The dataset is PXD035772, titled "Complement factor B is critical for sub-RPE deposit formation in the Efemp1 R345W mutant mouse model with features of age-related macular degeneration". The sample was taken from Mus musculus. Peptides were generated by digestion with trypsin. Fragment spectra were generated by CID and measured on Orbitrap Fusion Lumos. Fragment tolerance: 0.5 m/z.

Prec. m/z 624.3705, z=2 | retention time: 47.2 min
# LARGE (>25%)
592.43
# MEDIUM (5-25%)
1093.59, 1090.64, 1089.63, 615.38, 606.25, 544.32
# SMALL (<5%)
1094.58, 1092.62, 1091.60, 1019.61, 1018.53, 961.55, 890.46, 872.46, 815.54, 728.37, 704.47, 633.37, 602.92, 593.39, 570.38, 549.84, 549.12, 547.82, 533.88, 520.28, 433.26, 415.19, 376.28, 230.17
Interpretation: (tmt)-GAGEALSGK(tmt) (confidence 0.99)
Modifications: a TMT 6/10/11-plex tag on the N-terminus and a TMT 6/10/11-plex tag on K9 | Theoretical neutral mass: 1246.7287 Da | Precursor mass error: -1.8 ppm | Backbone bonds with an ion: 5 of 8 | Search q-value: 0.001 | Measured neutral mass: 1246.726 Da | Stretches of unproven order: G1-A2, G3-E4, A5-L6
Identified fragments: y1 (376.28) | y2 (433.26) | y3 (520.28) | b4 (544.32) | y5 (704.47) | b6 (728.37) | y7 (890.46)